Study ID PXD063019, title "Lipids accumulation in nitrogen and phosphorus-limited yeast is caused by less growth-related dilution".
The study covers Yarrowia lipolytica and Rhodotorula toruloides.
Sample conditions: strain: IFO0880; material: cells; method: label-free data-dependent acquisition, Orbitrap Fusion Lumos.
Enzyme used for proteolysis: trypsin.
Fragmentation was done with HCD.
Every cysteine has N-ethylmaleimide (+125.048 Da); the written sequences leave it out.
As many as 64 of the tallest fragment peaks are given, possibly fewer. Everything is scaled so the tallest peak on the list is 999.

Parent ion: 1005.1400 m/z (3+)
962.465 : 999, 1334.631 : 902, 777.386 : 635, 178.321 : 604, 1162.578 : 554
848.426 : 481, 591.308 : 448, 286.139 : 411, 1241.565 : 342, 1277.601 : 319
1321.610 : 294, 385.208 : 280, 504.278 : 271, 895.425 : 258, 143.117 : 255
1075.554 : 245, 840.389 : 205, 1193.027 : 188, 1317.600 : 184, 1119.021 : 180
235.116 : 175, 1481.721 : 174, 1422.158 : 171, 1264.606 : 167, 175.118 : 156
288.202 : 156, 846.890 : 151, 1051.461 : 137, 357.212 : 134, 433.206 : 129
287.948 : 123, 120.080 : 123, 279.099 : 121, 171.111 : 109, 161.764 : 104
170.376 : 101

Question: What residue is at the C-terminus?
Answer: Arginine (R).

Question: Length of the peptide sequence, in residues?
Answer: 28 residues.

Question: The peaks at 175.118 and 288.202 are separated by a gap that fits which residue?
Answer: The gap is 113.084, which matches leucine or isoleucine (L/I), residue mass 113.084.

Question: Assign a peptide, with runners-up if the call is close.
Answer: AVDVFPHEPASNGPNFGDSLNAWSSELR, secure

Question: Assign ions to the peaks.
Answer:
175.118	y1+
288.202	y2+
504.278	y4+
591.308	y5+
777.386	y6+
848.426	y7+
962.465	y8+
1075.554	y9+
1162.578	y10+
1277.601	y11+
1334.631	y12+
1481.721	y13+
846.890	y15++
1193.027	y22++
1241.565	y23++
1422.158	y26++
171.111	b2+
286.139	b3+
385.208	b4+
895.425	b8+
1264.606	b12+
1321.610	b13+
840.389	b16++
1119.021	b22++
1317.600	y12-NH3+
143.117	a2+
357.212	a4+
235.116	internal PH
120.080	imm. F

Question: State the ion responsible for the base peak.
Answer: The annotation at m/z 962.465 is y8+, which stands for the last 8 residues (NAWSSELR), charge 1+.

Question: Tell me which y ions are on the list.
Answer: y1, y2, y4, y5, y6, y7, y8, y9, y10, y11, y12, y13, y15, y22, y23 and y26.